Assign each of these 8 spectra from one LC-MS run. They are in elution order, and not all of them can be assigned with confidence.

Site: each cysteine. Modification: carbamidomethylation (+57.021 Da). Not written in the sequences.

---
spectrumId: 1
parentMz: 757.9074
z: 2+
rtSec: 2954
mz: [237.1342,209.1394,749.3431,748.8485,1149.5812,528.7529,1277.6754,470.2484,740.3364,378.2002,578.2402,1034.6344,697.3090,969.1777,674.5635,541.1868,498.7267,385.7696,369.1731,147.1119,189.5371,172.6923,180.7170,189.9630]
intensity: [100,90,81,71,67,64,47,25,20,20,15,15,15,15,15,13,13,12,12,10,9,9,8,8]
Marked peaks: y1 147.1119, a2 209.1394, b2 237.1342, y6 697.3090, y10 1149.5812, y11 1277.6754
Suggested sequence: HVKPELIYSNEGK picked at isotope +1
Reliability: more likely than not
Runners-up: -

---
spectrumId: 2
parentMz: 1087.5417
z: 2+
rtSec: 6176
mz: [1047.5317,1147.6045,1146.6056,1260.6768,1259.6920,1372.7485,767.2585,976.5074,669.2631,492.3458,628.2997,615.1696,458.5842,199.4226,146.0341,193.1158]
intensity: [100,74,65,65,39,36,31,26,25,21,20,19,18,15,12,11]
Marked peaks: b7-NH3 669.2631, y9 976.5074, y10 1047.5317, y11 1146.6056, y11 M+1 1147.6045, y12 1259.6920, y13 1372.7485
Suggested sequence: QNSANNGDIIVATVDNEATVK picked at isotope +1
Reliability: highly likely
Runners-up: -
Backbone bonds with an ion: 5 of 20 | Protein match: LexA repressor (lexA, Q6MHM9) | Organism: Bdellovibrio bacteriovorus

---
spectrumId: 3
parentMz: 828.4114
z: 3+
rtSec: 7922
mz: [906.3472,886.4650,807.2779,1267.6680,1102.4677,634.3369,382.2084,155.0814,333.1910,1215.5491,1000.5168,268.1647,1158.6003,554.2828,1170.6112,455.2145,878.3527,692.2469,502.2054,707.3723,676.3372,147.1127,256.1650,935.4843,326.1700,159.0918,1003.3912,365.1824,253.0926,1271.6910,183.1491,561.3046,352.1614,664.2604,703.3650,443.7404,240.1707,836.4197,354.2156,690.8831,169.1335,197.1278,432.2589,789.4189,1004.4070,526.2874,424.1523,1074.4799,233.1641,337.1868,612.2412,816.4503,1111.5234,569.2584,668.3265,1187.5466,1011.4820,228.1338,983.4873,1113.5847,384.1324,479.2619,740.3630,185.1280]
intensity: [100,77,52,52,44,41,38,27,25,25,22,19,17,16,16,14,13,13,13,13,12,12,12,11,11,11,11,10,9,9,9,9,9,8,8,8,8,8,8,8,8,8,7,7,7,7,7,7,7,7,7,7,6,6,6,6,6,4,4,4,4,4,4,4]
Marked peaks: y1 147.1127, int. PG 155.0814, immonium W 159.0918, int. VP-CO 169.1335, int. VP 197.1278, int. LN 228.1338, int. HD 253.0926, int. LPG 268.1647, int. PLD 326.1700, y2 333.1910, int. HDV 352.1614, int. PGLN 382.2084, int. MHD 384.1324, b3 424.1523, y3 432.2589, y7^2+ 443.7404, int. PLDE 455.2145, int. PGLNP 479.2619, b8^2+ 502.2054, int. PLDEV 554.2828, y4 561.3046, y11^2+ 634.3369, a5 664.2604, y5 676.3372, y12^2+ 690.8831, b5 692.2469, int. PLDEVW 740.3630, y6 789.4189, b6 807.2779, a7 878.3527, y7 886.4650, b7 906.3472, y8-NH3 983.4873, y8 1000.5168, b8 1003.3912, a9 1074.4799, b9 1102.4677, y9 1113.5847, y10 1170.6112, b10 1215.5491, y11 1267.6680
Suggested sequence: MYEMHDVPVLPGLNPLDEVWK picked at isotope +1
Reliability: almost certain
Runners-up: -
Backbone bonds with an ion: 17 of 20 | Protein match: histidine kinase (Bd1657, Q6MMH4) | Organism: Bdellovibrio bacteriovorus

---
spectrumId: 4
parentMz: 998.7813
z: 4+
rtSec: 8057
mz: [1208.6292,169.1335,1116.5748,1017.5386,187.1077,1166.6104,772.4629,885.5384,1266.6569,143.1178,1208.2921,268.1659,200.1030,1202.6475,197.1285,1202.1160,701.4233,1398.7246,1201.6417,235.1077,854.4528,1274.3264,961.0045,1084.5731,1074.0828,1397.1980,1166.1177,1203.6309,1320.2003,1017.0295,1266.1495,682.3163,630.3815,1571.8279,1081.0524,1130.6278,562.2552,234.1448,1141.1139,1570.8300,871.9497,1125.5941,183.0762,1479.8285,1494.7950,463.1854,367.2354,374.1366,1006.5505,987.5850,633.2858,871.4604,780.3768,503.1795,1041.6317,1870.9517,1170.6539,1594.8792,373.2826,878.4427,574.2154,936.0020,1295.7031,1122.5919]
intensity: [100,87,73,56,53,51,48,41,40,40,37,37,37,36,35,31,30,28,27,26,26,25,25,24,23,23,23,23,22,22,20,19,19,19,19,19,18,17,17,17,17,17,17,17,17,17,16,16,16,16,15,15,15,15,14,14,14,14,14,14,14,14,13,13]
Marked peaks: a2 143.1178, b3 268.1659, b4 367.2354, y3 373.2826, y5 630.3815, y6 701.4233, y7 772.4629, y16^2+ 854.4528, y8 885.5384, y19^2+ 961.0045, y20^2+ 1017.5386, y10 1041.6317, y21^2+ 1074.0828, y22^2+ 1130.6278, y11 1170.6539, b23-NH3^2+ 1201.6417, y34^3+ 1208.2921, y34^3+ M+1 1208.6292, y15 1570.8300, y15 M+1 1571.8279
Suggested sequence: GLPVPAWHFNNNGPEVLILGGVHGDEVEGVIAAQELLK picked at isotope +3
Reliability: more likely than not
Runners-up: GLPVPAWHFNNN(deam)GPEVLILGGVHGDEVEGVIAAQELLK picked at isotope +2 [less likely]
A deamidated peptide is hard to tell from a heavier isotope of the unmodified one.
Protein match: Murein peptide amidase A (B9G79_10155, A0A1Z3N8U8) | Organism: Bdellovibrio bacteriovorus

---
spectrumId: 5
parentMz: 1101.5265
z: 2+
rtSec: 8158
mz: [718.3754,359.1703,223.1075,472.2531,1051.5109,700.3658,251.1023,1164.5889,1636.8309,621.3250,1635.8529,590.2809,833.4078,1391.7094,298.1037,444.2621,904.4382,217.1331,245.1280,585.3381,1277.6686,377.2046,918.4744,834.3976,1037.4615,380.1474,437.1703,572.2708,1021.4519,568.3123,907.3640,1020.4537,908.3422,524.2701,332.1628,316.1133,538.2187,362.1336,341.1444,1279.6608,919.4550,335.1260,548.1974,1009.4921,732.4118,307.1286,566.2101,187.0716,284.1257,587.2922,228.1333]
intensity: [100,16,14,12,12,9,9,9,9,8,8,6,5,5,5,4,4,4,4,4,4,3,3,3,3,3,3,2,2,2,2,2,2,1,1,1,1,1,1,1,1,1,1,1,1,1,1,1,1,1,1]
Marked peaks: int. EG 187.0716, int. PF-CO 217.1331, a2 223.1075, int. NI 228.1333, int. PF 245.1280, b2 251.1023, int. GEP 284.1257, int. EGE-H2O 298.1037, int. EGE 316.1133, int. PFN 359.1703, b3-H2O 362.1336, y3 377.2046, b3 380.1474, b4 437.1703, int. PFNI 472.2531, y4 524.2701, a5 538.2187, b5-H2O 548.1974, b5 566.2101, int. PPFTE 572.2708, int. PFNII 585.3381, y5 621.3250, y6-H2O 700.3658, y6 718.3754, int. PFNIIF 732.4118, y7 833.4078, y8 904.4382, b8-NH3 907.3640, b9 1037.4615, y9 1051.5109, y10 1164.5889, y11 1277.6686, y12 1391.7094, y14 1635.8529
Suggested sequence: SYEGEPFNIIFADPPFTEK picked at isotope +1
Reliability: almost certain
Runners-up: -
Backbone bonds with an ion: 14 of 18 | Protein match: 16S rRNA (Guanine(966)-N(2))-methyltransferase RsmD (B9G79_15315, A0A1Z3NBH6) | Organism: Bdellovibrio bacteriovorus

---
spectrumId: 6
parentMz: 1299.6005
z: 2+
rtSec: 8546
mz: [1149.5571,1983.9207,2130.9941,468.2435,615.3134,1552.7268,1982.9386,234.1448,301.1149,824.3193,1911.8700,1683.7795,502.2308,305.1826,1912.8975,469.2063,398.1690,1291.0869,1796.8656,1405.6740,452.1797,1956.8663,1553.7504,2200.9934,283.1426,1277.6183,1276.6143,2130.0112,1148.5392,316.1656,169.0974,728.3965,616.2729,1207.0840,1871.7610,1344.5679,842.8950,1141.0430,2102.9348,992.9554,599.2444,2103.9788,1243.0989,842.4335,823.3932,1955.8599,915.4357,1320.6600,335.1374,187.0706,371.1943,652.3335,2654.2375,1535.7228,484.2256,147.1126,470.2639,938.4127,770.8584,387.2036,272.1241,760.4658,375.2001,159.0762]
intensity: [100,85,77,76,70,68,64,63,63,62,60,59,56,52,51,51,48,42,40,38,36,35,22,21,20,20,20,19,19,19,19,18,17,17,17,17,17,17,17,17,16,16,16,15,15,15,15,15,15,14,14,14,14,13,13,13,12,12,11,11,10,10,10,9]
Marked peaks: y1 147.1126, a2 159.0762, int. PA 169.0974, b2 187.0706, y2 234.1448, int. ANP 283.1426, b3 301.1149, y3 305.1826, int. PAF 316.1656, int. NLF 375.2001, int. PAFA 387.2036, b4 398.1690, b5-NH3 452.1797, y4 468.2435, b5 469.2063, int. PAFAD 502.2308, b6-NH3 599.2444, y5 615.3134, b6 616.2729, y6 728.3965, y7 842.4335, b9 915.4357, y20-NH3^2+ 1141.0430, y20^2+ 1149.5571, precursor-NH3^2+ 1291.0869, b12 1344.5679, y12 1405.6740, y13-NH3 1535.7228, y13 1552.7268, y14 1683.7795, y15 1796.8656, y16 1911.8700, y17 1982.9386, b18 1983.9207, y18 2130.0112, b19 2130.9941, y19 2200.9934
Suggested sequence: DANPAFADLMFEQNGLNLFYASK and a sodium ion in place of a proton (+21.982 Da), position not fixed by the fragments
Reliability: highly likely
Runners-up: -
Protein match: Major outer membrane protein (Bd0427, Q6MQN4) | Organism: Bdellovibrio bacteriovorus

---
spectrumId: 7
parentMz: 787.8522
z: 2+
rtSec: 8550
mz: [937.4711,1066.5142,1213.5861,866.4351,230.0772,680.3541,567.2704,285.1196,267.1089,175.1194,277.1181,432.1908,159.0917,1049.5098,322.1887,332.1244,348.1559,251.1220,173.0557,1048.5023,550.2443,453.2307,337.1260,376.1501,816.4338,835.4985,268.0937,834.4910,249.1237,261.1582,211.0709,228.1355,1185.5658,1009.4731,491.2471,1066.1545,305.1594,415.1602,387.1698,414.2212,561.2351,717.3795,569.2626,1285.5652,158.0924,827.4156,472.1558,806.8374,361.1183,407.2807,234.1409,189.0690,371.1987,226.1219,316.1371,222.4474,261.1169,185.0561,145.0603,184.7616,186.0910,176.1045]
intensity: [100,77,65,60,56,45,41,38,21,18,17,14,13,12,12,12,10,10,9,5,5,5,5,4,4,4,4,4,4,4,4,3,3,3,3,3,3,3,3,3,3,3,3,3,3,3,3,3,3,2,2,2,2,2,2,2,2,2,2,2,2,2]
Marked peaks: a2 145.0603, y1-NH3 158.0924, immonium W 159.0917, b2 173.0557, y1 175.1194, int. GM 189.0690, int. IN 228.1355, b3 230.0772, int. FE-CO 249.1237, int. FE 277.1181, y2-NH3 305.1594, y2 322.1887, int. FEA 348.1559, b4 361.1183, int. EAW 387.1698, y3 453.2307, y4-NH3 550.2443, y4 567.2704, y5 680.3541, y6 866.4351, y7 937.4711, y8-H2O 1048.5023, y8-H2O M+1 1049.5098, y8 1066.5142, y9 1213.5861
Suggested sequence: GDGMFEAWINMFR picked at isotope +1
Reliability: almost certain
Runners-up: -
Backbone bonds with an ion: 11 of 12 | Protein match: PpiC domain-containing protein (B9G79_06975, A0A1Z3N774) | Organism: Bdellovibrio bacteriovorus

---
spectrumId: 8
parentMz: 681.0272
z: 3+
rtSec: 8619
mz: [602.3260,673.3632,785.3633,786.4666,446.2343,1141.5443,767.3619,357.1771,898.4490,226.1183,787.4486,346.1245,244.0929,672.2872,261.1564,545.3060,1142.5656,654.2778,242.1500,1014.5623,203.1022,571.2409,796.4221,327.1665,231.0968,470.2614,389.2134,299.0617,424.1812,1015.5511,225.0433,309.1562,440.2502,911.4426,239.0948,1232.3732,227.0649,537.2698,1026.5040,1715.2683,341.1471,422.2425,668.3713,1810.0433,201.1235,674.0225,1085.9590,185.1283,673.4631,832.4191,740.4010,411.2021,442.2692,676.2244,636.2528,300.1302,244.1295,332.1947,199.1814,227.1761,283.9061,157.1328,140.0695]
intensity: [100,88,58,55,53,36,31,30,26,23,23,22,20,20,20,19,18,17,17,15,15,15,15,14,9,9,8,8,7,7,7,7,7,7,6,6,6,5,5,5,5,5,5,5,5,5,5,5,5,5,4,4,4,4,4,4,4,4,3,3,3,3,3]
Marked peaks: int. LA-CO 157.1328, int. LA 185.1283, int. II-CO 199.1814, a2 203.1022, int. PQ 226.1183, int. II 227.1761, b2 231.0968, int. IQ 242.1500, int. QD 244.0929, y2-NH3 244.1295, y2 261.1564, int. GGAN 300.1302, int. PQT-H2O 309.1562, int. PQT 327.1665, y3 332.1947, int. DPQ 341.1471, b3 346.1245, int. IQD 357.1771, y4 389.2134, int. PQTI 440.2502, y5 446.2343, int. IIQD 470.2614, y6 545.3060, b5 571.2409, y7 602.3260, b6-H2O 654.2778, b6 672.2872, y8 673.3632, b7-H2O 767.3619, b7 785.3633, b8 898.4490, y11 1014.5623, b9 1026.5040, b10 1141.5443
Suggested sequence: TEDPQTIIQDILAGVGGANK picked at isotope +1
Reliability: almost certain
Runners-up: -
Backbone bonds with an ion: 15 of 19 | Protein match: UDP-N-acetylmuramoyl-L-alanyl-D-glutamate--2,6-diaminopimelate ligase (murE, Q6MIF4) | Organism: Bdellovibrio bacteriovorus

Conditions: The study tests whether the histone-fold protein Bd0055 is an abundant chromatin component in the predatory bacterium Bdellovibrio bacteriovorus. Label-free proteomics was done on whole cell extracts of attack-phase cells and on sucrose-gradient fractions (soluble top fraction versus nucleoid fraction) to measure protein abundance and nucleoid enrichment. This deposit holds whole cell extract runs and top-fraction runs, each in duplicate. The sample: organism: Bdellovibrio bacteriovorus; material: cells; extract: whole cell extract; method: Q Exactive, HCD, 120 min gradient. The peptides result from digestion with trypsin. Fragmentation: HCD.